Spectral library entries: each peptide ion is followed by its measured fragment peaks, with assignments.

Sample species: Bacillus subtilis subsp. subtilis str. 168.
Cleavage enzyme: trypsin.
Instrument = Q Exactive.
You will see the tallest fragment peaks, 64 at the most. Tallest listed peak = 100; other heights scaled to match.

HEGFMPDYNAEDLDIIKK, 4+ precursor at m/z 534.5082
102.0556 <6> immonium E;
104.0533 <36> immonium M;
110.0716 <37> immonium H;
120.0811 <46> immonium F;
124.1125 <7>;
129.1024 <38> y1-H2O;
130.0865 <11> y1-NH3;
136.0758 <37> immonium Y;
147.1128 <19> y1;
157.1336 <35>;
159.0918 <6>;
169.1337 <100>;
173.1284 <6>;
175.1192 <6>;
185.0927 <8>;
185.1282 <12>;
190.0362 <5>;
199.1079 <23>;
201.1233 <9>;
213.0869 <26>;
215.1397 <6>;
217.1371 <56>;
224.0411 <10>;
226.0560 <8>;
227.1024 <21>;
245.1317 <9>;
251.1032 <8>;
267.1090 <24> b2;
275.2080 <17> y2;
278.1145 <6>;
294.1823 <5>;
296.1247 <5>;
306.1197 <6> b3-H2O;
314.1341 <12>;
324.1302 <15> b3;
376.1502 <4> PDY internal;
381.2144 <7>;
388.2917 <7> y3;
409.2154 <6>;
443.2043 <32> a4;
471.1983 <61> b4;
490.1945 <4> PDYN internal;
494.2971 <5>;
501.3761 <6> y4;
526.2411 <5>;
595.3457 <9>;
602.2404 <22> b5;
609.3203 <5>;
616.4048 <10> y5;
622.3345 <12>;
628.3417 <12>;
729.4893 <6> y6;
732.4061 <16>;
737.3583 <20>;
814.3172 <5> b7;
831.4734 <6>;
844.5139 <10> y7;
884.4266 <34>;
932.5188 <15>;
973.5604 <7> y8;
1044.5977 <11> y9;
1132.6387 <21>;
1340.7275 <11>;
1358.7338 <42>
Estimated probability: 0.99